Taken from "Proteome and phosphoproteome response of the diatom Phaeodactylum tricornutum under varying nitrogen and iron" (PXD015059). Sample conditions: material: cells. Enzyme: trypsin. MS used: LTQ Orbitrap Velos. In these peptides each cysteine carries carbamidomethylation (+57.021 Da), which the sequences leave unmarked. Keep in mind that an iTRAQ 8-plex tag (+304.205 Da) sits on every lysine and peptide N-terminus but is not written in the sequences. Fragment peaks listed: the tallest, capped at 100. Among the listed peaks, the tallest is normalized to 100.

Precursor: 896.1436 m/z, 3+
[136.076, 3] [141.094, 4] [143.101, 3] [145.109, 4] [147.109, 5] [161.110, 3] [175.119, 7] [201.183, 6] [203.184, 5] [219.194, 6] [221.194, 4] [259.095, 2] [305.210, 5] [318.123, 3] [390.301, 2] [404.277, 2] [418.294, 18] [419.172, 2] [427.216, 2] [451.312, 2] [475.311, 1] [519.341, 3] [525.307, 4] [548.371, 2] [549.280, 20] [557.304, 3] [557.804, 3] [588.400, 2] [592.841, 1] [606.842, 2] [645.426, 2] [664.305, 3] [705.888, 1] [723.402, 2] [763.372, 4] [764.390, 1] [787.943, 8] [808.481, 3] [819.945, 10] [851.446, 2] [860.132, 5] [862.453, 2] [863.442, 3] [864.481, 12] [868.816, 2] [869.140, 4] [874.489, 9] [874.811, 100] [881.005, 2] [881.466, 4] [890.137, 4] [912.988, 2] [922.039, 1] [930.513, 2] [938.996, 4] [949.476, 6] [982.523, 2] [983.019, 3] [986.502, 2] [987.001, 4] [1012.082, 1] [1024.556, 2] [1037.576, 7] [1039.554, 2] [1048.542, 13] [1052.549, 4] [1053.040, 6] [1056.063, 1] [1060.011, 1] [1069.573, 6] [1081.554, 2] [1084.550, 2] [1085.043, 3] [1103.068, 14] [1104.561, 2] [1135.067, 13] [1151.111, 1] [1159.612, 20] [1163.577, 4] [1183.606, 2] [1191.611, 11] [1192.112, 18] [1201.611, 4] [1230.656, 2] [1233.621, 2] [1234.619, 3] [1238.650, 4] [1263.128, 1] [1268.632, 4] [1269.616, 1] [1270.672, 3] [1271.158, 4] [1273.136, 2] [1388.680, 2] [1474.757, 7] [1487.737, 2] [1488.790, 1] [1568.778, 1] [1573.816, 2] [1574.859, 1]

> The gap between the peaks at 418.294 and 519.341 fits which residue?
Delta = 101.047; match: threonine (T) (residue mass 101.048).

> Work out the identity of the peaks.
m/z 175.119: y1
m/z 305.210: tag ion
m/z 318.123: y2-17
m/z 390.301: a1
m/z 418.294: b1
m/z 419.172: y3-17
m/z 427.216: internal PTID
m/z 519.341: b2
m/z 548.371: a3
m/z 549.280: y4
m/z 557.304: b7^2
m/z 557.804: b7^2+i
m/z 606.842: b8^2
m/z 664.305: y5
m/z 705.888: b10^2
m/z 723.402: b4
m/z 763.372: y6
m/z 819.945: b12^2
m/z 862.453: y7
m/z 874.811: p-64^3
m/z 890.137: p-18^3
m/z 912.988: b14^2
m/z 938.996: y16^2
m/z 949.476: y8
m/z 982.523: y17^2
m/z 983.019: y17^2+i
m/z 1012.082: b16^2
m/z 1048.542: y9
m/z 1052.549: y19-64^2
m/z 1069.573: b17^2
m/z 1084.550: y19^2
m/z 1085.043: y19^2+i
m/z 1103.068: y20-64^2
m/z 1135.067: y20^2
m/z 1163.577: y10
m/z 1474.757: y13
m/z 1573.816: y14

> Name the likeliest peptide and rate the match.
LTGM[Oxidation]SFRVPTIDVSVVDLTCR
Match confidence: 0.99

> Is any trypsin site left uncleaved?
1 skipped, after R7.

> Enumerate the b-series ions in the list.
b1, b2, b4, b7, b8, b10, b12, b14, b16 and b17.

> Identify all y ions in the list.
y1, y4, y5, y6, y7, y8, y9, y10, y13, y14, y16, y17, y19 and y20.